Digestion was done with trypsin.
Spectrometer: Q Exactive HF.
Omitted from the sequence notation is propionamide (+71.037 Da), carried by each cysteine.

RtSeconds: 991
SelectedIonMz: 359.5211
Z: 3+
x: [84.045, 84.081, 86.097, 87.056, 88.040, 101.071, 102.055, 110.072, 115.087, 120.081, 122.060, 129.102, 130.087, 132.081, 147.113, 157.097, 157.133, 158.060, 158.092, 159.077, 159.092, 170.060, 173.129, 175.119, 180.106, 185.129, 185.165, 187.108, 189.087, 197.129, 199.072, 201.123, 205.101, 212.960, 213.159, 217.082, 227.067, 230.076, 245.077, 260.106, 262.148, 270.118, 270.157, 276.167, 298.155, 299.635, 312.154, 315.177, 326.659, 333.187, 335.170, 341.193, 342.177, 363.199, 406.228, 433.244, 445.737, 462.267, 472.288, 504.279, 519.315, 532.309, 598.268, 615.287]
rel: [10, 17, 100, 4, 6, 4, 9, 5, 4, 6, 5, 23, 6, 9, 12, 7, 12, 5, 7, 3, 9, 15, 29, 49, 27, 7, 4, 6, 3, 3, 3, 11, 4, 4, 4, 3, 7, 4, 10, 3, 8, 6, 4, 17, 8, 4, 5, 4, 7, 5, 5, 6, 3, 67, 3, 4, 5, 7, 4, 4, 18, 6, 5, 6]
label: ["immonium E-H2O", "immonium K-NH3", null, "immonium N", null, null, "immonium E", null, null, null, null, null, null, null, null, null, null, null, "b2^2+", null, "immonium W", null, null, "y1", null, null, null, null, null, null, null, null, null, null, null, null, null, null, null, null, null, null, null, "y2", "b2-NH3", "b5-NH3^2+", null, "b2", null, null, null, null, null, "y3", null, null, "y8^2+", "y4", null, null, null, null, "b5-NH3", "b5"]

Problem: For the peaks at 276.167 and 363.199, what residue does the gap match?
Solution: gap=87.032; residue=serine (S); residue mass=87.032

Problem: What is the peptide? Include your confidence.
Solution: WKGENVSTR (very high, 99%)

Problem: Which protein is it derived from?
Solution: long-chain-fatty-acid--CoA ligase (SLC27A5, A6QM10), residues 557 to 565.